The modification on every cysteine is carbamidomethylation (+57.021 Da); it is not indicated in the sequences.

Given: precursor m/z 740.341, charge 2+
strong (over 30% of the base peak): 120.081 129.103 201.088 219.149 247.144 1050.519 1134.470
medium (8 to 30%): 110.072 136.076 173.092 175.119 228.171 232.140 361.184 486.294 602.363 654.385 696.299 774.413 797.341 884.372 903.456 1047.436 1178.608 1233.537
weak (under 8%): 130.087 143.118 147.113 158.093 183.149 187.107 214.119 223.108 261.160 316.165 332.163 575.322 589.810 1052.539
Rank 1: VFVSYSTGYDEGR
Probability: 99%
Modified residues: none
Elemental formula: C66H94N16O23
Theoretical neutral mass: 1478.6678 Da
Share of listed intensity explained: 54%
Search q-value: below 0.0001
Observed mass: 1478.667 Da
Labelled peaks: 120.081: immonium F, 219.149: a2+, 247.144: b2+, 1134.470: y10+, 884.372: y8+, 361.184: y3+, 175.119: y1+, 136.076: immonium Y, 1047.436: y9+, 1233.537: y11+, 797.341: y7+, 232.140: y2+, 696.299: y6+, 187.107: internal VS, 158.093: y1-NH3+
Probably mixed in: AEVKFEGDTLVNR/2 at m/z 739.39, with 201.088: b2+, 575.322: b5+, 602.363: y5+, 774.413: y7+, 903.456: y8+, 1050.519: y9+

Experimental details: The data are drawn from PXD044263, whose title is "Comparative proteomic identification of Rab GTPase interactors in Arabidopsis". Derived from Arabidopsis thaliana. The sample: strain: Col-0; material: roots; treatment: naphthyl acetic acid; dose: 5 µM; time: 3 days after treatment (17 days growth); medium: 0.3x Murashige and Skoog, 1% sucrose, liquid; extract: anti-GFP co-immunoprecipitation of crosslinked microsomes. Digest: trypsin. For these measurements the instrument was Q Exactive.